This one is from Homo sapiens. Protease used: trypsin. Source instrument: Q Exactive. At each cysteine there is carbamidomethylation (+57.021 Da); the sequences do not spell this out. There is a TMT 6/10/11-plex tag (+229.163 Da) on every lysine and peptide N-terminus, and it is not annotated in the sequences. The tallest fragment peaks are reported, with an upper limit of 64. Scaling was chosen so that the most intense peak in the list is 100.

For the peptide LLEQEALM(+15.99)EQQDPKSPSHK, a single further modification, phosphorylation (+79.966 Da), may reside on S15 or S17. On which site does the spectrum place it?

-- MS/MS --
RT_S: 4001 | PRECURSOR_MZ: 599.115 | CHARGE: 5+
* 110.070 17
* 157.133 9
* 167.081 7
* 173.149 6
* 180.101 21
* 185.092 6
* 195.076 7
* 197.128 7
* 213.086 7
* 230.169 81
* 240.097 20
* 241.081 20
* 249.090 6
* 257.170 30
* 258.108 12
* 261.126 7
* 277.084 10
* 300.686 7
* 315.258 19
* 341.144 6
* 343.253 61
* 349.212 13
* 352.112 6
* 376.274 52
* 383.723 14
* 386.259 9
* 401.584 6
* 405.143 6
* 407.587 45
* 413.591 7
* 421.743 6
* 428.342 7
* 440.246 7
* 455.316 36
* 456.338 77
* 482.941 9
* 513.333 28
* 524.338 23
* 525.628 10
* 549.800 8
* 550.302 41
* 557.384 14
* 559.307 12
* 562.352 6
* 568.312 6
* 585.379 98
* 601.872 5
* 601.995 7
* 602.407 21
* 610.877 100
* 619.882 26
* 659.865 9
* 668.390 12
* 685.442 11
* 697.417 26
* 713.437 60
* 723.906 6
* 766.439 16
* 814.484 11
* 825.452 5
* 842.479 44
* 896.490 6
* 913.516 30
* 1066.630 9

A modification at S15 accounts for y3++ at 300.686, y4++ at 349.212 and y4 at 697.417, whereas one at S17 does not. Position of the modification: S15. Written out: LLEQEALM(+15.99)EQQDPKS(+79.97)PSHK.

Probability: 99%
Explained peaks: y1 376.274, y2 513.333, y2++ 257.170, y3++ 300.686, y4 697.417, y4++ 349.212, y7++ 659.865, y7+++ 440.246, b1 343.253, b2 456.338, b3 585.379, b4 713.437, b5 842.479, b6 913.516, y5-H3PO4 766.439, y5-H3PO4++ 383.723, y6-H3PO4++ 562.352, y7-H3PO4++ 610.877, y8-H3PO4++ 668.390, b5-NH3 825.452, b6-NH3 896.490, a1 315.258, a2 428.342, a3 557.384, a4 685.442, a5 814.484, internal PS-H2O 167.081, internal PS 185.092, internal DP 213.086, internal EQ-H2O 240.097, internal M(+15.99)E-CO 249.090, internal EQ 258.108, internal LM(+15.99) 261.126, internal M(+15.99)E 277.084, internal QDP 341.144, internal M(+15.99)EQ 405.143, internal PK 455.316, imm(H) 110.070, whole tag 230.169